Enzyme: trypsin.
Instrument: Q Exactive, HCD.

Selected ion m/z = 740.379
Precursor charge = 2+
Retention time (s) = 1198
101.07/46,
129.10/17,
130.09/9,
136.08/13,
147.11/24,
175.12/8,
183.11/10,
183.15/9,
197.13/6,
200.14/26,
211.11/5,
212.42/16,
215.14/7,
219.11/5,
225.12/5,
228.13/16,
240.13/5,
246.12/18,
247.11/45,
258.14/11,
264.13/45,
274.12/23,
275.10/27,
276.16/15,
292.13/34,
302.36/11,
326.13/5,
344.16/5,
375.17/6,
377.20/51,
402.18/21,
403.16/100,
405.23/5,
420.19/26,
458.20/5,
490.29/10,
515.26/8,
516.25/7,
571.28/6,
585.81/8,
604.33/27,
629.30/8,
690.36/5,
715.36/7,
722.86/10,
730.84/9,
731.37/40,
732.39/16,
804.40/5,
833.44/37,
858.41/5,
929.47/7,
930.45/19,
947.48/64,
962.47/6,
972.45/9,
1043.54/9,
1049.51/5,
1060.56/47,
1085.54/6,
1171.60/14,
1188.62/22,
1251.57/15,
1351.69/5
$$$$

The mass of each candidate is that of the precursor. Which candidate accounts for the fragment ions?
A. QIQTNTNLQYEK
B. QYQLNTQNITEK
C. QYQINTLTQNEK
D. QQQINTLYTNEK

B
Tally of matched b and y ions: 3 for A, 13 for B, 10 for C and 3 for D.

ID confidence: 0.99
Labelled peaks:
- y1, 147.11
- y2, 276.16
- y3, 377.20
- y4, 490.29
- y5, 604.33
- y6, 732.39
- y7, 833.44
- y8, 947.48
- y9, 1060.56
- y10, 1188.62
- y11, 1351.69
- b2, 292.13
- b3, 420.19
- y1-H2O, 129.10
- y1-NH3, 130.09
- y2-H2O, 258.14
- y6-NH3, 715.36
- y8-H2O, 929.47
- y8-NH3, 930.45
- y9-NH3, 1043.54
- y10-NH3, 1171.60
- y10-H2O^2, 585.81
- b2-H2O, 274.12
- b2-NH3, 275.10
- b3-H2O, 402.18
- b3-NH3, 403.16
- b4-H2O, 515.26
- b4-NH3, 516.25
- b5-H2O, 629.30
- b7-H2O, 858.41
- b8-H2O, 972.45
- b9-H2O, 1085.54
- a1, 101.07
- a2, 264.13
- precursor-H2O^2, 731.37
- internal IT-H2O, 197.13
- internal IT, 215.14
- internal NTQ, 344.16
- internal NTQN, 458.20
- immonium Y, 136.08
Apparently also in the isolation window: QVDSSSANGIDMVR (2+), giving y1 175.12, b2 228.13, y3 405.23, y6 690.36, y7 804.40, y9 962.47, y10 1049.51, y12 1251.57